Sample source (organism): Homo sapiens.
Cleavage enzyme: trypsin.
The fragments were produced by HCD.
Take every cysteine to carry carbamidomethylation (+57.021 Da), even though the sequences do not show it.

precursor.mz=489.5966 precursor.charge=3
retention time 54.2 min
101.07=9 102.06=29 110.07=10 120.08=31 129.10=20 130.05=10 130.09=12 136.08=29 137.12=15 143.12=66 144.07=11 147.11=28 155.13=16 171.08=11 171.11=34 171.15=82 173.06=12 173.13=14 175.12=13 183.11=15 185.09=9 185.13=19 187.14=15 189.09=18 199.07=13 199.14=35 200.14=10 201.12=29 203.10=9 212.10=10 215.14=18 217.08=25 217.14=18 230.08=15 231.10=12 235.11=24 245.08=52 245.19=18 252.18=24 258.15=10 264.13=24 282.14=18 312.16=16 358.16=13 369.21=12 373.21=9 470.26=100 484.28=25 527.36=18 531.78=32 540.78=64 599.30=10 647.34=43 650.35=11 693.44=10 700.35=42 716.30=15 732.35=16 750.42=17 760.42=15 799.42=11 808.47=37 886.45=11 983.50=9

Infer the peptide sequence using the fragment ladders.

Converting the precursor at m/z 489.5966 (3+) to neutral mass gives 1465.768 Da.

The y-ion series, read from the C-terminus, with a start of 19.018 (water plus a proton):
y1 147.11: +128.09 = K
y3 373.21: +226.10 = a gap that fits E + P (order open)
y4 470.26: +97.05 = P
y5 599.30: +129.04 = E
y6 700.35: +101.05 = T
y7 799.42: +99.07 = V
y8 886.45: +87.03 = S
y9 983.50: +97.05 = P
Final y -> MH+: 483.28 = an unread stretch

b series, read from the N-terminus, starting from a proton (1.007):
b2 199.14: +198.13 = maybe V + V
b? 484.28: +285.14 = a gap that fits E + R, or V + W (order open)

What the steps support is [198.13 Da][285.14 Da]PSVTEP[226.10 Da]K; they leave the rest open.

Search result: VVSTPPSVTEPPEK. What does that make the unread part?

- VV: calculated 198.137, observed 198.13
- STP: calculated 285.132, observed 285.14
- PE: calculated 226.095, observed 226.10
The peptide's calculated mass is 1465.766 Da.

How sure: confident
Assigned peaks:
y4	470.26
a2	171.15
y10^2+	540.78
y6	700.35
b2	199.14
y10-H2O^2+	531.78
E immonium	102.06
y1	147.11
b5	484.28
internal-PPS-H2O	264.13
y1-H2O	129.10
internal-PPS	282.14
b4-H2O	369.21
y1-NH3	130.09
y7	799.42
b7-H2O	650.35
y8	886.45
y2-H2O	258.15
y5	599.30
y9	983.50
y3	373.21